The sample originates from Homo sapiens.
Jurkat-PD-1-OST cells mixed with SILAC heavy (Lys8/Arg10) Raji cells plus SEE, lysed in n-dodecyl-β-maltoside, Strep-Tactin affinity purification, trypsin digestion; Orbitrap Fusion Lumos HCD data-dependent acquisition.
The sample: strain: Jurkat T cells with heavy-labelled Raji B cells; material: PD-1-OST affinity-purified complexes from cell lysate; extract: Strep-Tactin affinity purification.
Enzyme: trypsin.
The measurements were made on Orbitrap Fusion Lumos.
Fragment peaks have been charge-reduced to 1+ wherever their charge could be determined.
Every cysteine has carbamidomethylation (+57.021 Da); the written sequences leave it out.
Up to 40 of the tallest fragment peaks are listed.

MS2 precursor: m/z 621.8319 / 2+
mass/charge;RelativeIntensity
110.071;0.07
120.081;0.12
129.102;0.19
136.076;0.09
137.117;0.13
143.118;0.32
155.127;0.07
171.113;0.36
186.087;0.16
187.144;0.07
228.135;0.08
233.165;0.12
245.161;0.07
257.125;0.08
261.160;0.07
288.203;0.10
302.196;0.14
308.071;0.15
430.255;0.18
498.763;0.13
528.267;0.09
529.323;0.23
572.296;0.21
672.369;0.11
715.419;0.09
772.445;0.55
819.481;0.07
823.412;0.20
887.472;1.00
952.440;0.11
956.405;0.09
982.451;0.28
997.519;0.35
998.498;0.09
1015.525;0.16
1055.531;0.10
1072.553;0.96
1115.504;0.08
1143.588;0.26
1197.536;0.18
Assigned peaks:
y1 155.13
y2 302.20
y3 430.26
y4 529.32
y6 715.42
y7 772.45
y8 887.47
y9 1015.53
y10 1072.55
y11 1143.59
y11²⁺ 572.30
b2 171.11
b3 228.14
y1-H2O 137.12
y9-H2O 997.52
y9-NH3 998.50
y10-NH3 1055.53
y10-NH3²⁺ 528.27
a2 143.12
int GQ 186.09
int AGQ 257.13
F immonium 120.08
Potential peptides:
  VAGQDGSVVQFK[Label:13C(6)15N(2)] [high, 99%]
Theoretical neutral mass: 1241.6496 Da | Precursor error: -0.2 ppm | Bond coverage: 10 of 11 | Residues whose order the peaks leave open: S7-V8